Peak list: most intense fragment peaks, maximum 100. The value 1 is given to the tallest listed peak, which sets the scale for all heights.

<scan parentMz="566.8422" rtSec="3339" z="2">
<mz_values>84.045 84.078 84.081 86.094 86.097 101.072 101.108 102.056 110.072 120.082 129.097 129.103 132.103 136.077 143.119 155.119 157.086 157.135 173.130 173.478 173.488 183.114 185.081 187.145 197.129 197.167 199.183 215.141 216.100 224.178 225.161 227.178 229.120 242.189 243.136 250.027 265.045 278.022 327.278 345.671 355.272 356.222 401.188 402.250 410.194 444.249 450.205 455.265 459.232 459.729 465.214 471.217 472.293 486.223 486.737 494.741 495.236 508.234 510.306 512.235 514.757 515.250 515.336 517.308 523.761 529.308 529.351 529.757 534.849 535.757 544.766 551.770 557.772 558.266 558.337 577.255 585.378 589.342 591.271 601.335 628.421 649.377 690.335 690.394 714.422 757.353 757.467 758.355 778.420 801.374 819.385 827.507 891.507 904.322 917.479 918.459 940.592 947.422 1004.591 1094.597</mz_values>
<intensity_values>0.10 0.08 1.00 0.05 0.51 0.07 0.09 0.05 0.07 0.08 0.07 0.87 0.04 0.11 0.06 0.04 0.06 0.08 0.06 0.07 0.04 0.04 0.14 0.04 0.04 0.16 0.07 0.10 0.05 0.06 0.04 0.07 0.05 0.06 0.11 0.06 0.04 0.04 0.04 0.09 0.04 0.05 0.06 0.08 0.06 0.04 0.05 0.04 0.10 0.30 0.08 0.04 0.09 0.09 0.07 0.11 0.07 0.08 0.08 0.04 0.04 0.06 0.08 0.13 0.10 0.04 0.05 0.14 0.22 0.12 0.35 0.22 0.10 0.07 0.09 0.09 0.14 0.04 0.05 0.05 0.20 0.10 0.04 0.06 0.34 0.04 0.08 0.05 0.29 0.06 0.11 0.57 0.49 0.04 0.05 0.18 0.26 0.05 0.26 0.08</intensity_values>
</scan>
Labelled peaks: 84.045 is imm(E-H2O), 84.081 is imm(K-NH3), 86.097 is imm(L/I), 101.108 is a1, 102.056 is imm(E), 132.103 is y1, 224.178 is b2-H2O, 225.161 is b2-NH3, 242.189 is b2, 327.278 is a3, 355.272 is b3, 472.293 is y4-CH4SO, 534.849 is parent-CH4SO^2, 558.337 is parent-NH3^2, 585.378 is y5-CH4SO, 649.377 is y5, 714.422 is y6-CH4SO, 778.420 is y6, 827.507 is y7-CH4SO, 891.507 is y7, 940.592 is y8-CH4SO, 1004.591 is y8
Candidate: KLLEIM[Oxidation]TRI - 0.99
Mods: oxidation on M6; Elemental formula: C50H93N13O14S; Theoretical neutral mass: 1131.6686 Da; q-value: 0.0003; Source protein: Interferon-induced helicase C domain-containing protein 1 (IFIH1, Q9BYX4); Location: 553-561; Organism: Homo sapiens; Neutral mass: 1131.670 Da; Residues whose order the peaks leave open: I5-R8

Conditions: Species: Homo sapiens. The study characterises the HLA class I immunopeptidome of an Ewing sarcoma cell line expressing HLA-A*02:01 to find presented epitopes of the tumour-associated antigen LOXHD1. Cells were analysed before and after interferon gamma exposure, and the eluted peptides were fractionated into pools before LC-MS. Was there a digestion step? No, the peptides were measured without protease treatment. Acquisition details: instrument Orbitrap Fusion, fragmentation HCD.